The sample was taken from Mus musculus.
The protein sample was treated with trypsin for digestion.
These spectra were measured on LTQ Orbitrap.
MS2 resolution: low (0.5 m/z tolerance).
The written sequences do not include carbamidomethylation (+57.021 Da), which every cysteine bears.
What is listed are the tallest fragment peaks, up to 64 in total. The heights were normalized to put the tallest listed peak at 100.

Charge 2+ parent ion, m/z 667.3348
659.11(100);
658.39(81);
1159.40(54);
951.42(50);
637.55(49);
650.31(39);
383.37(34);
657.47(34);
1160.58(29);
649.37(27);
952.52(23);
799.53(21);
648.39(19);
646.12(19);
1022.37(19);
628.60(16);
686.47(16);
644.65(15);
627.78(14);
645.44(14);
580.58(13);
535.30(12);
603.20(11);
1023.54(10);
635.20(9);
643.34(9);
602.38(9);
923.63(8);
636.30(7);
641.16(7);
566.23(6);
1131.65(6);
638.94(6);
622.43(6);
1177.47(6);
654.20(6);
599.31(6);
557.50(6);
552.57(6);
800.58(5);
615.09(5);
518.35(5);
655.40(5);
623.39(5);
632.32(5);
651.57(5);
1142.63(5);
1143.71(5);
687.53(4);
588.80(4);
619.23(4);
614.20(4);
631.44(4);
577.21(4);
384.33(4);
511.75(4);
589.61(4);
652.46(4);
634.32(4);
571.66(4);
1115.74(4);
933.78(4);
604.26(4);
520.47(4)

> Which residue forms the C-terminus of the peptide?
Arginine, i.e. R.

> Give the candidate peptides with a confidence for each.
YTNRISSEAHR
Certainty: high

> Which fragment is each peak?
383.37 is y3, 384.33 is y3+i, 518.35 is b4-17, 535.30 is b4, 580.58 is b10^2, 599.31 is y5, 631.44 is b5-17, 648.39 is b5, 658.39 is parent-18^2, 686.47 is y6, 687.53 is y6+i, 799.53 is y7, 800.58 is y7+i, 951.42 is b8, 952.52 is b8+i, 1022.37 is b9, 1023.54 is b9+i, 1142.63 is b10-17, 1159.40 is b10, 1160.58 is b10+i